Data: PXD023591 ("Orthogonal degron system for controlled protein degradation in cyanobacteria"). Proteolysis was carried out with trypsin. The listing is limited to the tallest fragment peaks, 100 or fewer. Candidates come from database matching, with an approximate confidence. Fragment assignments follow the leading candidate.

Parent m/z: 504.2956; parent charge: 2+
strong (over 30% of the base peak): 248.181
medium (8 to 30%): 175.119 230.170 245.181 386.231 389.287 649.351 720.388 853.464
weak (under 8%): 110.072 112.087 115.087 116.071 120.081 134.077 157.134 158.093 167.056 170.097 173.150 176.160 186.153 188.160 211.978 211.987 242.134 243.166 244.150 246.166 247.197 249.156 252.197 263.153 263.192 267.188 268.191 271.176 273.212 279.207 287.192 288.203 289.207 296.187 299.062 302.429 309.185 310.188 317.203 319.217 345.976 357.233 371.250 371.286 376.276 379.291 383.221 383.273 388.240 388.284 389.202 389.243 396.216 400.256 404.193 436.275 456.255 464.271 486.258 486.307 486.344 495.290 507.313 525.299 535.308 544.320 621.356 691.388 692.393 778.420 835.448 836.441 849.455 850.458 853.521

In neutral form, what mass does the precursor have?
1006.577 Da, from (m/z − 1.00728) × 2.

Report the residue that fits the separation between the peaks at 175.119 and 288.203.
Gap: 113.084 | Match: leucine or isoleucine (L/I) | Residue mass: 113.084

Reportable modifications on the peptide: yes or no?
Yes, record a TMT 6/10/11-plex tag on the N-terminus.

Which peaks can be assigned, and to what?
| m/z | ion |
|---|---|
| 175.119 | y1 |
| 288.203 | y2 |
| 544.320 | y5 |
| 691.388 | y6 |
| 317.203 | b1 |
| 464.271 | b2 |
| 535.308 | b3 |
| 649.351 | b4 |
| 720.388 | b5 |
| 158.093 | y1-17 |
| 271.176 | y2-17 |
| 456.255 | y4-17 |
| 289.207 | a1 |
| 436.275 | a2 |
| 507.313 | a3 |
| 621.356 | a4 |
| 692.393 | a5 |
| 495.290 | precursor-18^2+ |
| 404.193 | internal-FANA |
| 112.087 | imm R-17 |
| 120.081 | imm F |
| 230.170 | tag ion |

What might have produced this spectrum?
- [+229.1629]-SFANALR, probability 99%

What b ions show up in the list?
b1, b2, b3, b4 and b5.